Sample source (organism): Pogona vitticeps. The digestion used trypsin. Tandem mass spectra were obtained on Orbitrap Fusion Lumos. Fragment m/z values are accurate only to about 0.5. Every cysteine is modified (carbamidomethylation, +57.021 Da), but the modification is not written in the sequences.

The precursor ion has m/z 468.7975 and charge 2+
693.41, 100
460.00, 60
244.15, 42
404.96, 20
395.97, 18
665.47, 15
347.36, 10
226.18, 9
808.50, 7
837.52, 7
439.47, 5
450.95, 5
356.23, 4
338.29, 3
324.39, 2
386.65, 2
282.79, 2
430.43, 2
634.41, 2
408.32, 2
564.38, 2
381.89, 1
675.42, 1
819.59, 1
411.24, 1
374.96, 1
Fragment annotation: y2 = 244.15, y8 = 837.52, b7 = 693.41, b7^2+ = 347.36, b8^2+ = 395.97, y2-H2O = 226.18, a7 = 665.47, prec-H2O^2+ = 460.00
Interpretation: VSAKPLPPK
Conf.: 70%
Also possible: none of these, probability 30%